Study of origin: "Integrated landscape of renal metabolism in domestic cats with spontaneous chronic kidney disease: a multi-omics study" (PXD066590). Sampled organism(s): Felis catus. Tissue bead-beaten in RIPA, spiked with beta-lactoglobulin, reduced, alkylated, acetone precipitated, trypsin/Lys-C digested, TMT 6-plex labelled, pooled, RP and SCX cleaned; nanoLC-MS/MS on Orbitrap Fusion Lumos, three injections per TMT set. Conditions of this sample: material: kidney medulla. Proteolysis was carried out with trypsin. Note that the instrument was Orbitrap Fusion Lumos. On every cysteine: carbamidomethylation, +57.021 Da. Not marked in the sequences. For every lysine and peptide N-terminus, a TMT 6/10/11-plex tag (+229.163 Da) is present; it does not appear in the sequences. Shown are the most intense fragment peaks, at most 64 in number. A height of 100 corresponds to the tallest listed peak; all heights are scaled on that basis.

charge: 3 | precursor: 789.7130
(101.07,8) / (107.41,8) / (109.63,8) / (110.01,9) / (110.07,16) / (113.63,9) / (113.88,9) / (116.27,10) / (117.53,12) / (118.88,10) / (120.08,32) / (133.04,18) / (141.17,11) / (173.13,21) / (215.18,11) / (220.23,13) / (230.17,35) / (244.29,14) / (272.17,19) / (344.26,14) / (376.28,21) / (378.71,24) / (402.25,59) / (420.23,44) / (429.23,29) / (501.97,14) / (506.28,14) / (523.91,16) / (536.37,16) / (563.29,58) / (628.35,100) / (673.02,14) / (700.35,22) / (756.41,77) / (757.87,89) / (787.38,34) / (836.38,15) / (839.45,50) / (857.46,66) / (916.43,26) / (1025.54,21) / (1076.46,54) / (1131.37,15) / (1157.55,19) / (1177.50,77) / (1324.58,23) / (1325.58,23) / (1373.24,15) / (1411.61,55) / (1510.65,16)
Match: ATPEQTVSFTCESHGFSPR [confident]
Modifications: only the fixed ones | Precursor error: +0.3 ppm | Bond coverage: 14 of 18 | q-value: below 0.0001 | Order not shown by the fragments: A1-T2, P3-E4, F16-S17, P18-R19
Fragment matches:
* 101.07 = imm. Q
* 110.07 = imm. H
* 120.08 = imm. F
* 133.04 = imm. C(cam)
* 230.17 = cleaved tag
* 272.17 = y2
* 402.25 = b2
* 506.28 = y4
* 563.29 = y5
* 628.35 = b4
* 700.35 = y6
* 756.41 = b5
* 787.38 = y7
* 839.45 = b6-18
* 857.46 = b6
* 916.43 = y8
* 1025.54 = b8-18
* 1076.46 = y9
* 1177.50 = y10
* 1324.58 = y11
* 1325.58 = y11+i
* 1411.61 = y12